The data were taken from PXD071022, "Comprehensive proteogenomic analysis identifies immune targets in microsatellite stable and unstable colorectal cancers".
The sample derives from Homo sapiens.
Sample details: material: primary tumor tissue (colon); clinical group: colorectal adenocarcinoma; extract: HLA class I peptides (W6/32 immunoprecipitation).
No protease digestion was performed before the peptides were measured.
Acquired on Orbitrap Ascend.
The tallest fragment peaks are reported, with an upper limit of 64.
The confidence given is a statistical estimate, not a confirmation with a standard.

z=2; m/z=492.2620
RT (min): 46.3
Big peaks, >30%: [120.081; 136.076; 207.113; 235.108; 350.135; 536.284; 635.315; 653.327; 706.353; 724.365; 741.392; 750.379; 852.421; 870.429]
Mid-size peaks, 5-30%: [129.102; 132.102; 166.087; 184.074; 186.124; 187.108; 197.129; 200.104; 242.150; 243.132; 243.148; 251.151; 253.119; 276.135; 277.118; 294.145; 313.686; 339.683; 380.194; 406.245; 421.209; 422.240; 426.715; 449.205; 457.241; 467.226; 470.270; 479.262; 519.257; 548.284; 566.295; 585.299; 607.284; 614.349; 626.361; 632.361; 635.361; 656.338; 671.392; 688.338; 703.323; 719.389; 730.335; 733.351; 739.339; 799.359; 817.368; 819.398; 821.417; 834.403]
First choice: IHESVSAQI [99%]
Formula: C42H70N12O15
Mass error: +1.1 ppm
Explained intensity: 28%
Bonds covered: 8 of 8
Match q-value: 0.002
Taxon: Homo sapiens
Observed mass: 982.509 Da
Residues the ladder does not order: none
Interpreted peaks: 132.102 -> y(1); 242.150 -> y(2)-H2O; 243.132 -> y(2)-NH3; 251.151 -> b(2); 380.194 -> b(3); 426.715 -> b(8)++; 467.226 -> b(4); 548.284 -> b(5)-H2O; 566.295 -> b(5); 635.315 -> b(6)-H2O; 653.327 -> b(6); 706.353 -> b(7)-H2O; 724.365 -> b(7); 852.421 -> b(8); 870.429 -> y(8)
Probable second peptide in the scan: YADVGGKQF, charge 2, m/z 492.74; its peaks: 166.087 -> y(1); 235.108 -> b(2); 294.145 -> y(2); 350.135 -> b(3); 422.240 -> y(3); 449.205 -> b(4); 479.262 -> y(4); 536.284 -> y(5); 750.379 -> y(7); 819.398 -> b(8); 821.417 -> y(8)